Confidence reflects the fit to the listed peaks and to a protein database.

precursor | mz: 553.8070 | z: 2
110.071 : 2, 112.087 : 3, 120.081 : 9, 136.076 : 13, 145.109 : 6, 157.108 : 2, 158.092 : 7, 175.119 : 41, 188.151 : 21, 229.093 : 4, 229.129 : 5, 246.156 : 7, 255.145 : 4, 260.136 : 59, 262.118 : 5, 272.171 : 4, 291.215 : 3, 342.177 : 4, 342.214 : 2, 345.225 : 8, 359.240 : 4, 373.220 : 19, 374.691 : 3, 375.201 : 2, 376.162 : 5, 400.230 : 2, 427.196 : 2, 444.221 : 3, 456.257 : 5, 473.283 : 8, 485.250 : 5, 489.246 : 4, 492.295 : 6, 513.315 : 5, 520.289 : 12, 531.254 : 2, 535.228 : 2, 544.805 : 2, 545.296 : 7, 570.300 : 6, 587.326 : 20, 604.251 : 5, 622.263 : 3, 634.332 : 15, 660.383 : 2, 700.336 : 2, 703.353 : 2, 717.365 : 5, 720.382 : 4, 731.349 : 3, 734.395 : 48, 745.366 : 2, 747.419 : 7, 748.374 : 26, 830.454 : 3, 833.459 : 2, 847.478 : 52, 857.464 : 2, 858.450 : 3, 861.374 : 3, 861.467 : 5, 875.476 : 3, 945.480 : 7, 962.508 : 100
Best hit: (+144.10)-DIFNNLAR - very strong
PTMs: an iTRAQ 4-plex tag on the N-terminus
Explained intensity: 66%
Cleavages seen: 7 of 7
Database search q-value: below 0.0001
Neutral mass: 1105.599 Da
Fragment assignments: 112.087 -> immonium R-NH3, 120.081 -> immonium F, 145.109 -> intact tag, 157.108 -> y(1)-H2O, 158.092 -> y(1)-NH3, 175.119 -> y(1), 229.093 -> internal NN, 229.129 -> y(2)-NH3, 246.156 -> y(2), 260.136 -> b(1), 262.118 -> internal FN, 342.177 -> internal NNL, 342.214 -> y(3)-NH3, 345.225 -> a(2), 359.240 -> y(3), 373.220 -> b(2), 375.201 -> internal IFN, 376.162 -> internal FNN, 456.257 -> y(4)-NH3, 473.283 -> y(4), 489.246 -> internal IFNN, 492.295 -> a(3), 520.289 -> b(3), 544.805 -> prec-H2O^2, 545.296 -> prec-NH3^2, 570.300 -> y(5)-NH3, 587.326 -> y(5), 634.332 -> b(4), 717.365 -> y(6)-NH3, 720.382 -> a(5), 731.349 -> b(5)-NH3, 734.395 -> y(6), 748.374 -> b(5), 830.454 -> y(7)-NH3, 847.478 -> y(7)

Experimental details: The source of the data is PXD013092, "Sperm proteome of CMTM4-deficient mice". In terms of species, the sample is from Mus musculus. Experimental condition: material: sperm; itraq mix: Cmtm4 knockout and wild type. The proteins underwent trypsin digestion. Tandem mass spectra were obtained on Q Exactive.